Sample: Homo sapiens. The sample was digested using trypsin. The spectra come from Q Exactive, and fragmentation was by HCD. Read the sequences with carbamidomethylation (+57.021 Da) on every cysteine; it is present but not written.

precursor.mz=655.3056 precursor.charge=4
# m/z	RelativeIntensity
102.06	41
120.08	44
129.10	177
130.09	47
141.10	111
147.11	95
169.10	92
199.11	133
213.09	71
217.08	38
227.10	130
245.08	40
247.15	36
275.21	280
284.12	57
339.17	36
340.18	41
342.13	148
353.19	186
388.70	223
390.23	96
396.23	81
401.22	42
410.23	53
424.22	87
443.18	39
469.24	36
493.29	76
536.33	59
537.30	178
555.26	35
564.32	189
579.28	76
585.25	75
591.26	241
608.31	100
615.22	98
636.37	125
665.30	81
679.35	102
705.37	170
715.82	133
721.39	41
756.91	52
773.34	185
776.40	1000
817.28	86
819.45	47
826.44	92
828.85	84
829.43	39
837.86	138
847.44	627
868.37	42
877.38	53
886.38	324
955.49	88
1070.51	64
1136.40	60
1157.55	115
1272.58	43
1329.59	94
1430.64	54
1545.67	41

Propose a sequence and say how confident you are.
APARPAPDAPEDTGDSDEW[Trp->Kynurenin]VFDKK
Chance of being right: 0.90

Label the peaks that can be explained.
147.11 y1
275.21 y2
390.23 y3
537.30 y4
636.37 y5
826.44 y6
955.49 y7
1070.51 y8
1157.55 y9
579.28 y9++
1272.58 y10
1329.59 y11
665.30 y11++
1430.64 y12
715.82 y12++
1545.67 y13
773.34 y13++
837.86 y14++
886.38 y15++
591.26 y15+++
169.10 b2
396.23 b4
493.29 b5
247.15 b5++
564.32 b6
776.40 b8
388.70 b8++
847.44 b9
424.22 b9++
129.10 y1-H2O
130.09 y1-NH3
469.24 y7-H2O++
828.85 y14-H2O++
877.38 y15-H2O++
829.43 b9-H2O
141.10 a2
536.33 a6
819.45 a9
199.11 int(PE-CO)
213.09 int(PD)
217.08 int(DT)
227.10 int(PE)
245.08 int(ED)
284.12 int(APD)
342.13 int(PED)
443.18 int(PEDT)
615.22 int(PEDTGD)
102.06 Imm-E
120.08 Imm-F

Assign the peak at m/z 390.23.
m/z 390.23: y3, the last 3 residues (DKK), charge 1+.

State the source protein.
Myosin-binding protein C, cardiac-type (MYBPC3, Q14896), residues 693 to 716.

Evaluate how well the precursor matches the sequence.
Calculated m/z 655.3056 implies an error of 0.0 ppm.